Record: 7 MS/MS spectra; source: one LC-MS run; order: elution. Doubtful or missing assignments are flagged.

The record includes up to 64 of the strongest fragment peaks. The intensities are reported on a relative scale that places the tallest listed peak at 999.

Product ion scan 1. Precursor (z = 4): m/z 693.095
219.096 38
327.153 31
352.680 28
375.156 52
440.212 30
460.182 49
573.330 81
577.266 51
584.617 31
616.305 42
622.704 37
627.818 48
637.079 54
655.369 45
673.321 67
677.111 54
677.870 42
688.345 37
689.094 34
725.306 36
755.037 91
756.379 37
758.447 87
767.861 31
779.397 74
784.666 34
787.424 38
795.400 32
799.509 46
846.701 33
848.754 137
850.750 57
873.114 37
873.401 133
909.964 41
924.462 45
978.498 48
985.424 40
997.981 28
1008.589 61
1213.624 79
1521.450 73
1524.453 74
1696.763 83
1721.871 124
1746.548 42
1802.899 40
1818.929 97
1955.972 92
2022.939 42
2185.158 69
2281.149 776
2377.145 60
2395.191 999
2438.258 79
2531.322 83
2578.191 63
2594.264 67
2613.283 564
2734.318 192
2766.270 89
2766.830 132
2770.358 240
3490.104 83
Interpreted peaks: {"573.33": "y5", "758.45": "y7 +GK", "1008.59": "y9 +HI", "1818.93": "y17", "909.96": "y17++", "1955.97": "y18 +H", "978.50": "y18++", "2281.15": "y21 +PVE", "2395.19": "y22 +N", "2613.28": "y24 +AM[Oxidation]", "2578.19": "b25-NH3", "440.21": "internal-NPVE"}
Proposed peptides:
1. GVAM[Oxidation]NPVEHP[Oxidation]FGGGNHQHIGKPSTIR [20%]
2. GVAM[Oxidation]NPVEHPFGGGNH[Oxidation]QHIGKPSTIR [15%]
3. something unlisted [65%]
Localization is not certain.
Precursor neutral mass: 2768.351 Da

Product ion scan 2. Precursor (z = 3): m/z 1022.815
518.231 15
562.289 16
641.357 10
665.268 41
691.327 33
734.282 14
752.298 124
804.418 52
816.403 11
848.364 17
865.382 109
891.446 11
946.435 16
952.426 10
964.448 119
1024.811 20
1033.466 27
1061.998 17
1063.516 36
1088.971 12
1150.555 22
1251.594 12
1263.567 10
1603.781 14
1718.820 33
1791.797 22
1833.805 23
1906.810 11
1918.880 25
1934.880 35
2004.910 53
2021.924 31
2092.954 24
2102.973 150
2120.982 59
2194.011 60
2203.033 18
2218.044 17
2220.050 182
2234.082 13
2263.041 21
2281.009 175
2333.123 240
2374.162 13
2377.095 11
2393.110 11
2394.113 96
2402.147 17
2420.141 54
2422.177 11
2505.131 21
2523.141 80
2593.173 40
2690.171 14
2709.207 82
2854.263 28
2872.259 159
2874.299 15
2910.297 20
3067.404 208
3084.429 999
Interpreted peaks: {"518.23": "y4", "665.27": "y5 +M[Oxidation]", "752.30": "y6 +S", "865.38": "y7 +L", "964.45": "y8 +V", "1063.52": "y9 +V", "1150.56": "y10 +S", "1251.59": "y11 +T", "1062.00": "y19++", "2422.18": "y22 +ELG", "2102.97": "b19", "2402.15": "b22 +VLS", "734.28": "y6-H2O", "848.36": "y7-NH3", "946.44": "y8-H2O", "2874.30": "b26-H2O"}
Proposed peptides:
1. HLNEEELGQLQTQASDTSVVLSM[Oxidation]DNNR and a sodium ion in place of a proton (+21.982 Da), position not fixed by the fragments [40%]
2. something unlisted [60%]
Precursor neutral mass: 3065.423 Da

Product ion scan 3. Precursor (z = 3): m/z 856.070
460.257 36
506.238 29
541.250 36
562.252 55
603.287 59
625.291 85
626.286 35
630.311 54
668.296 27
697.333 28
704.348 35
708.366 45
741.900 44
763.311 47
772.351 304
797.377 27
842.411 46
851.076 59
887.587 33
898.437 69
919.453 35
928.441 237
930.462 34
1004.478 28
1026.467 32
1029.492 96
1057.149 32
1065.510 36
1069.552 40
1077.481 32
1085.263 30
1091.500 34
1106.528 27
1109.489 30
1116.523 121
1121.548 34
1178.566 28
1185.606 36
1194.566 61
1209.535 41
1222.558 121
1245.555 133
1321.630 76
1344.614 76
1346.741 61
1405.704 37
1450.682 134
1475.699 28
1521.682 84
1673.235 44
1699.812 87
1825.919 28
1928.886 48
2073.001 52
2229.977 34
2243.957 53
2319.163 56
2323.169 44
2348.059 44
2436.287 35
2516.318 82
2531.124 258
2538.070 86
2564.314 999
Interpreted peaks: {"625.29": "y5", "772.35": "y6 +F", "928.44": "y8 +GV", "1029.49": "y9 +T", "1116.52": "y10 +S", "1245.56": "y11 +E", "1344.61": "y12 +V", "460.26": "b3 +IKW[Dioxidation]", "562.25": "b10++", "1222.56": "b11 +V", "1321.63": "b12 +V", "1450.68": "b13 +E", "506.24": "y4-H2O", "603.29": "b11-NH3++", "1194.57": "a11"}
Proposed peptides:
1. IKW[Dioxidation]GDAGAEYVVESTGVFTTM[Oxidation]EK [35%]
2. something unlisted [65%]
Precursor neutral mass: 2565.188 Da

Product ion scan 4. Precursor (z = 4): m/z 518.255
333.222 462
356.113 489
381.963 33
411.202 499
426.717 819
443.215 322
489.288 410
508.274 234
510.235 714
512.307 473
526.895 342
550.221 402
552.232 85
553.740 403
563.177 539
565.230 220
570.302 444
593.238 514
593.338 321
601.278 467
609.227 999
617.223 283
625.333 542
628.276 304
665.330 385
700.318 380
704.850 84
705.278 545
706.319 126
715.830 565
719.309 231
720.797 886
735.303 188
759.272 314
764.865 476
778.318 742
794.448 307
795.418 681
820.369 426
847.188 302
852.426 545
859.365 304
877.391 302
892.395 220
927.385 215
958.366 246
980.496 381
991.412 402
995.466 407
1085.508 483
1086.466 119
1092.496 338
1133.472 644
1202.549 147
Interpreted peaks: {"795.42": "y6", "852.43": "y7 +G", "426.72": "y7++", "980.50": "y8 +Q", "764.87": "y13++", "510.24": "y13+++", "443.22": "b4", "778.32": "b7 +VPD[Cation:Al]", "877.39": "b8 +V", "991.41": "b9 +N", "859.37": "b8-H2O"}
Proposed peptides:
1. VDIDVPDVNVQGPDWHLK + an aluminium ion in place of three protons (+23.958 Da) (site open) [40%]
2. something unlisted [60%]
Precursor neutral mass: 2068.991 Da

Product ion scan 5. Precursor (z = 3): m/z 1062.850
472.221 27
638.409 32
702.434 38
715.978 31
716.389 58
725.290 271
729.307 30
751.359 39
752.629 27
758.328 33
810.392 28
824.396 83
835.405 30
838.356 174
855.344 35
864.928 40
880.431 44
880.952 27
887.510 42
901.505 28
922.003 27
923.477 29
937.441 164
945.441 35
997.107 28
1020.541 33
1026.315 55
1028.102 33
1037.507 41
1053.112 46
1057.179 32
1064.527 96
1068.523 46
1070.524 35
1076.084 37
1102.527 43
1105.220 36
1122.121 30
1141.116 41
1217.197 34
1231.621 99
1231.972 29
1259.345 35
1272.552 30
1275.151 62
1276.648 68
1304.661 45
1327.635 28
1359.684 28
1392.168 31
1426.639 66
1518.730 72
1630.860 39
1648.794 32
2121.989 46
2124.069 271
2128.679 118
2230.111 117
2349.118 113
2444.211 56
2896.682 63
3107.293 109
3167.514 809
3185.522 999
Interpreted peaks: {"725.29": "y6", "838.36": "y7 +L", "937.44": "y8 +V", "1426.64": "y13", "1518.73": "b12", "824.40": "b13++ +Q[Deamidated]", "880.95": "b14++ +I", "2349.12": "b20", "1231.62": "b21++ +L", "1275.15": "b22++ +S", "751.36": "b12-NH3++", "2444.21": "b21-H2O", "1057.18": "precursor-NH3+++"}
Proposed peptides:
1. QLYEEEIRELQSQ[Deamidated]ISDTSVVLSM[Oxidation]DNSR [30%]
2. QLYEEEIRELQSQISDTSVVLSM[Oxidation]DNSR with an M+1 precursor [25%]
3. QLYEEEIRELQ[Deamidated]SQISDTSVVLSM[Oxidation]DNSR [10%]
4. something unlisted [35%]
Precursor neutral mass: 3185.528 Da

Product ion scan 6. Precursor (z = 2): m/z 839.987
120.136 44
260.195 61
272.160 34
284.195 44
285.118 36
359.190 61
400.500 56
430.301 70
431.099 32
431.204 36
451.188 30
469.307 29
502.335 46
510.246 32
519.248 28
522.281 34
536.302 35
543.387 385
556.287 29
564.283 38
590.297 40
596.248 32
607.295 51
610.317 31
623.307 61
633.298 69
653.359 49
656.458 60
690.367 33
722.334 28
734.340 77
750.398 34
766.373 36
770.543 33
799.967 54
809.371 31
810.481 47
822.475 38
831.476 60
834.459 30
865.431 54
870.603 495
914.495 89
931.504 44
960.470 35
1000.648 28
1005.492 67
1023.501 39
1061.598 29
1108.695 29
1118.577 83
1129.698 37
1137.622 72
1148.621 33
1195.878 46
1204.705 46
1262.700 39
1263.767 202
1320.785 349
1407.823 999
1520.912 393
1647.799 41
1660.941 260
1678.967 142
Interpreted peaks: {"260.20": "y2 +LK", "430.30": "y4 +GL", "543.39": "y5 +L", "656.46": "y6 +I", "1263.77": "y11", "1320.79": "y12 +G", "1407.82": "y13 +S", "1520.91": "y14 +L", "272.16": "b3 +SAL", "359.19": "b4 +S", "1023.50": "b10", "1108.70": "y10-H2O", "1005.49": "b10-H2O", "1118.58": "b11-H2O", "831.48": "precursor-NH3++", "1678.97": "precursor", "284.20": "internal-ILG"}
Proposed peptides:
1. SALSGHLET[Formyl]VILGLLK [85%]
2. something unlisted [15%]
Elemental formula: C76H131N19O23; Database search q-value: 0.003; Precursor neutral mass: 1677.959 Da

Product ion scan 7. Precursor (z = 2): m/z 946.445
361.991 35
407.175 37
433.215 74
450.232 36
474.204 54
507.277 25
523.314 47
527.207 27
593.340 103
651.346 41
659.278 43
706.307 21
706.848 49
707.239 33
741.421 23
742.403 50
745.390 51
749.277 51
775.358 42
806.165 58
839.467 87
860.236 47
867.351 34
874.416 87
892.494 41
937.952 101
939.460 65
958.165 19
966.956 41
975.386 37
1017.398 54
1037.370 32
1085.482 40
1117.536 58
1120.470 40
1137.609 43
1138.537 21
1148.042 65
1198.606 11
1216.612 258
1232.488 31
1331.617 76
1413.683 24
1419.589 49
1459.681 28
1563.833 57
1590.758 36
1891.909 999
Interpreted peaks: {"593.34": "y5", "839.47": "y7 +VF", "1117.54": "y9 +DM[Dioxidation]", "1216.61": "y10 +V", "1331.62": "y11 +D", "1459.68": "y12 +Q", "433.22": "b4", "775.36": "b7 +QDV", "1198.61": "y10-H2O", "659.28": "b6-NH3", "937.95": "precursor-NH3++"}
Proposed peptides:
1. FGVEQDVDM[Dioxidation]VFASFIR [40%]
2. something unlisted [60%]
Precursor neutral mass: 1890.875 Da

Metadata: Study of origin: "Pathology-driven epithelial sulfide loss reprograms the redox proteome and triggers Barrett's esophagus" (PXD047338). Biological source: Homo sapiens. Conditions of this sample: material: esophageal biopsy. The digesting enzyme was trypsin. MS/MS acquired on timsTOF Pro 2.